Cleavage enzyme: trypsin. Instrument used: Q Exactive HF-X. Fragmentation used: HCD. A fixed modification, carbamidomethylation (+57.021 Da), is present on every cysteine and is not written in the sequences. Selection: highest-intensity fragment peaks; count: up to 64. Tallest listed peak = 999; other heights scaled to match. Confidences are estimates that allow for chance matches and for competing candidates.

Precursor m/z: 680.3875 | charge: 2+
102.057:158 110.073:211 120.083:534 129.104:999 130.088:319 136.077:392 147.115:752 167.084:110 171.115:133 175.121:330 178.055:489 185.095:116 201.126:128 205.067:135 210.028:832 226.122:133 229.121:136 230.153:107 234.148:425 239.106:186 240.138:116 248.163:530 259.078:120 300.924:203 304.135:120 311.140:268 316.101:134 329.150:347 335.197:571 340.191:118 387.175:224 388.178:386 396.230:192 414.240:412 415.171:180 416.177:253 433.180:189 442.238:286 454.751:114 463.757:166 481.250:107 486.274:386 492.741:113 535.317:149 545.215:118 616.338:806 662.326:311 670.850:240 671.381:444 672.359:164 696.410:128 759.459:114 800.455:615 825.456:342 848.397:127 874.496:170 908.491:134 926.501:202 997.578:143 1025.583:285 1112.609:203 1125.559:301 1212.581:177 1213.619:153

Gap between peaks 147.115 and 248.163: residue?
A residue mass of 101.048, that of threonine (T), matches the observed gap of 101.048.

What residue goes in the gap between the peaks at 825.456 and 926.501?
The distance between the peaks is 101.045, which fits the residue mass of threonine (T), 101.048.

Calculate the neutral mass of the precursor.
(m/z − 1.00728) × 2 = 1358.760 Da.

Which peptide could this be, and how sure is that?
1) RDTIPIETVSTK, probability 0.99

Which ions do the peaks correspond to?
E immonium at 102.06, y_1-H2O at 129.10, y_1-NH3 at 130.09, y_1 at 147.12, y_2-H2O at 230.15, y_2 at 248.16, y_3 at 335.20, b_6-NH3²⁺ at 340.19, b_8-H2O²⁺ at 454.75, b_8²⁺ at 463.76, b_4 at 486.27, y_5 at 535.32, parent-H2O²⁺ at 671.38, b_6 at 696.41, b_7 at 825.46, y_8 at 874.50, b_8-H2O at 908.49, b_8 at 926.50, a_9 at 997.58, b_9 at 1025.58, b_10 at 1112.61

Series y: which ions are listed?
y1, y2, y3, y5 and y8.

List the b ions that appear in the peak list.
b4, b6, b7, b8, b9 and b10.

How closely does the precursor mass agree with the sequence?
The computed m/z is 680.3775; the error is therefore +14.6 ppm.

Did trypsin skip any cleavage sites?
Cleavage was missed after R1, for a total of 1.